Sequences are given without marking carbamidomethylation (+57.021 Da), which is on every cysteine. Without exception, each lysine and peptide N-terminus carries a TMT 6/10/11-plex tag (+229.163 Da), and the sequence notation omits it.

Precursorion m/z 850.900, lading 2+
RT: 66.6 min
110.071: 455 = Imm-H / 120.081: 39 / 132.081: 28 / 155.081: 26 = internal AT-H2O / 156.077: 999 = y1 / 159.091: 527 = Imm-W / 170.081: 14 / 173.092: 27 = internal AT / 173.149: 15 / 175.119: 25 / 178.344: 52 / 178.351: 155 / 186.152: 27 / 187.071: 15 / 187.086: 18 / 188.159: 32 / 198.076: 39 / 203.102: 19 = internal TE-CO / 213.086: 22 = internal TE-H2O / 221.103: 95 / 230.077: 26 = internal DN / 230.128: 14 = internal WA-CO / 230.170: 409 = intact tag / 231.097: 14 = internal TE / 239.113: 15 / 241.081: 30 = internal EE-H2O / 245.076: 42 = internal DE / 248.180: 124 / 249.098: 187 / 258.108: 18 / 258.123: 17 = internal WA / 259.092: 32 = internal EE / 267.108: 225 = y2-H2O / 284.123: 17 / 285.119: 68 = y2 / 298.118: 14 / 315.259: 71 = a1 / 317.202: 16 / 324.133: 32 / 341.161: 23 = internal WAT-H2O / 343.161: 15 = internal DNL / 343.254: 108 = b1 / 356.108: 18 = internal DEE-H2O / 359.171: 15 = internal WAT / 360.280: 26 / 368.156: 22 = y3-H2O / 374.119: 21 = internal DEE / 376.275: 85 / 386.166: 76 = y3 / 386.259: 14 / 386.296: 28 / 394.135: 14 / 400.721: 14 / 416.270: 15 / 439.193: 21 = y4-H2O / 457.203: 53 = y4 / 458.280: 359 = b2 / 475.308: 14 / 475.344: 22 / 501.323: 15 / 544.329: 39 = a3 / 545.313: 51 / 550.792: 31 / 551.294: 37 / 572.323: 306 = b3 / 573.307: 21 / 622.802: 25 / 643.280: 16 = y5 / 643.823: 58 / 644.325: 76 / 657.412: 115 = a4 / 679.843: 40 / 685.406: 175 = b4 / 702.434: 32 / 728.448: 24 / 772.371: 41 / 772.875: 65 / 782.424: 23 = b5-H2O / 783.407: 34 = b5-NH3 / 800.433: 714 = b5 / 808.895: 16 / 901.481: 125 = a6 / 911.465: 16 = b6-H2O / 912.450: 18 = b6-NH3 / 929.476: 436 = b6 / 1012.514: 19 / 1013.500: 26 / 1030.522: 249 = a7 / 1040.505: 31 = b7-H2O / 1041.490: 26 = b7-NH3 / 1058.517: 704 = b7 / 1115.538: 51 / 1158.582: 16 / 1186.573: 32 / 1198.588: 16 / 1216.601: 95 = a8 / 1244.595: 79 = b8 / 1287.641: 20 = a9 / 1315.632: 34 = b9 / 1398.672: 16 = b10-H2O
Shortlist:
- LDNLDEEWATEH | 99%
Chemical formula: C71[13C]4H110N17[15N]O27
Monoisotopic mass: 1699.7892 Da
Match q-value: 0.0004
Termini: one end was not made by the enzyme
Residues the ladder does not order: none

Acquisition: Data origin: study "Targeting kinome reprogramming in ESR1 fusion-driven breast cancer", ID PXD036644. The study's record names Homo sapiens and Mus musculus. Conditions of this sample: material: patient-derived xenograft tumor; clinical group: ER-positive breast cancer; fraction: 05. Proteins were digested with trypsin. Measured on LTQ Orbitrap (HCD).